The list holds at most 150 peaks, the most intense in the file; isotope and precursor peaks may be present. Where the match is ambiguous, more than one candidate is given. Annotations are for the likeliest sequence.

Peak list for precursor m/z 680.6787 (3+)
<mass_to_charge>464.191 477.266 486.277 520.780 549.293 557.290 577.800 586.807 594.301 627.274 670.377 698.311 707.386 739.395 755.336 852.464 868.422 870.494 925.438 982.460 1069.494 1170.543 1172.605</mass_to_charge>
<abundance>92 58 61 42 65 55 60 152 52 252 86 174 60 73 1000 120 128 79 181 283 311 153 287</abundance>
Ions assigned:
mz,ion
627.274,y5+
698.311,y6+ +A
755.336,y7+ +G
868.422,y8+ +L
925.438,y9+ +G
982.460,y10+ +G
1069.494,y11+ +S
1170.543,y12+ +T
557.290,b4+
670.377,b5+ +L
870.494,b7+ +SL
486.277,b8++ +T
1172.605,b11+ +SGG
586.807,b11++
707.386,b14++ +LGA
739.395,b6-H2O+
852.464,b7-H2O+
477.266,b8-H2O++
520.780,b9-H2O++
549.293,b10-H2O++
577.800,b11-H2O++
First choice: [Carbamidomethyl]-AKHYLSLTSGGLGAYSDSR (possible, 55%) / AK[Carbamidomethyl]HYLSLTSGGLGAYSDSR (unlikely, 15%) / AKH[Carbamidomethyl]YLSLTSGGLGAYSDSR (unlikely, 5%)
Too few site-determining ions to place the modification firmly.
Measured neutral mass: 2039.014 Da

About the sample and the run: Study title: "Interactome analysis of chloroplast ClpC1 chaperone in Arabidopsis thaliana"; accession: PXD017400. Source species: Arabidopsis thaliana. Conditions of this sample: material: rosette leaf, StrepTactin affinity eluate. Digestion enzyme: trypsin. Instrument of acquisition: Q Exactive.